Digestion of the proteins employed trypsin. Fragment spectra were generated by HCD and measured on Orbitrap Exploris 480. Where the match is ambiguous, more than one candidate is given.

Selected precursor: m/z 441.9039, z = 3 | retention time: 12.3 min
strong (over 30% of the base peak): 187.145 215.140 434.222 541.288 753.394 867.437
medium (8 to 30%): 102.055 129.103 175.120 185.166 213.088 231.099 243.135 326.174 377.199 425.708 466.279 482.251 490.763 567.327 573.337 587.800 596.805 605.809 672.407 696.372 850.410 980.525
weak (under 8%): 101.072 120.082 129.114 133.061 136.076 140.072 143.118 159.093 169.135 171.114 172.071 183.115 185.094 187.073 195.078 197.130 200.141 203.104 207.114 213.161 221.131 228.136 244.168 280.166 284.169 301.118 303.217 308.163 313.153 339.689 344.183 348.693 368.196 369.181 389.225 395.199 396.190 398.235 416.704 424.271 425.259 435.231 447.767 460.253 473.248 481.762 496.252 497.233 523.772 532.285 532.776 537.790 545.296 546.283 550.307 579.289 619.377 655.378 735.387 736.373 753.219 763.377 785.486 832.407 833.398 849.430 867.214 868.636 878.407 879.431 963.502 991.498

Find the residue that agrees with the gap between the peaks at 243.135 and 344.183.
Measured gap 101.048 versus residue mass 101.048: a match to threonine (T).

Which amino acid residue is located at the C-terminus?
That is arginine (R).

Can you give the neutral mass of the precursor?
First m/z − 1.00728, then × 3: 1322.690 Da.

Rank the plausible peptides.
IETLNGETYKR
P(correct): 0.99

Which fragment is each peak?
m/z 175.120: y1
m/z 303.217: y2
m/z 466.279: y3
m/z 567.327: y4
m/z 284.169: y4++
m/z 696.372: y5
m/z 348.693: y5++
m/z 753.394: y6
m/z 377.199: y6++
m/z 867.437: y7
m/z 434.222: y7++
m/z 980.525: y8
m/z 490.763: y8++
m/z 541.288: y9++
m/z 605.809: y10++
m/z 243.135: b2
m/z 344.183: b3
m/z 550.307: y4-NH3
m/z 735.387: y6-H2O
m/z 736.373: y6-NH3
m/z 368.196: y6-H2O++
m/z 849.430: y7-H2O
m/z 850.410: y7-NH3
m/z 425.708: y7-NH3++
m/z 963.502: y8-NH3
m/z 481.762: y8-H2O++
m/z 482.251: y8-NH3++
m/z 532.285: y9-H2O++
m/z 532.776: y9-NH3++
m/z 596.805: y10-H2O++
m/z 326.174: b3-H2O
m/z 215.140: a2
m/z 172.071: int(NG)
m/z 187.073: int(GE)
m/z 200.141: int(LN-CO)
m/z 203.104: int(ET-CO)
m/z 213.088: int(ET-H2O)
m/z 228.136: int(LN)
m/z 231.099: int(ET)
m/z 301.118: int(NGE)
m/z 102.055: E immonium
m/z 129.114: R immonium
m/z 136.076: Y immonium

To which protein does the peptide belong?
Polyribonucleotide nucleotidyltransferase (pnp, A0A4V0YQN0, Solidesulfovibrio carbinolicus), residues 371 to 381.

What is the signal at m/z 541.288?
The peak at m/z 541.288 comes from y9++, that is, the last 9 residues (TLNGETYKR), charge 2+.

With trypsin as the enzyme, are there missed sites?
Missed sites: 1, after K10.

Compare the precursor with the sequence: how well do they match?
We calculate m/z 441.9016, so the error is +5.2 ppm.